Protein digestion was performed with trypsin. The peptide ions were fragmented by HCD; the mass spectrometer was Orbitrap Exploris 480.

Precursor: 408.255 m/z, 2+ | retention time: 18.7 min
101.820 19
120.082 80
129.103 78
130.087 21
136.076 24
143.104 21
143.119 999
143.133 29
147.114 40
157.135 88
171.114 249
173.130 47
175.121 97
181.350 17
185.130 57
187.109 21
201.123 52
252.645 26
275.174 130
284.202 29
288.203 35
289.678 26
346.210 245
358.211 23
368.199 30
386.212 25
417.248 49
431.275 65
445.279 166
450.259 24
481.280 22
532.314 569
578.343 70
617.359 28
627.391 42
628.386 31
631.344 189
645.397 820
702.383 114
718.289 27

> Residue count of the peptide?
It contains 9 residues.

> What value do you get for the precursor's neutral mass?
814.495 Da, i.e. (m/z − 1.00728) × 2.

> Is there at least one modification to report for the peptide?
No, none to report.

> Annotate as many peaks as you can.
143.119 is a2, 645.397 is y7, 532.314 is y6, 171.114 is b2, 346.210 is y4, 445.279 is y5, 275.174 is y3, 129.103 is y1-H2O, 201.123 is y2-NH3, 627.391 is y7-H2O, 147.114 is y1, 284.202 is b3, 130.087 is y1-NH3, 187.109 is SV internal

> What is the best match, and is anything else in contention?
1) GILSVAGAK (99%)

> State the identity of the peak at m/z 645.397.
m/z 645.397 is identified as y7, representing the last 7 residues (LSVAGAK), charge 1+.

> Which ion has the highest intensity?
m/z 143.119 is assigned as a2, that is, the first 2 residues (GI), charge 1+, minus CO.

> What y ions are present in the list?
y1, y3, y4, y5, y6 and y7.

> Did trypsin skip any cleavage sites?
No, none.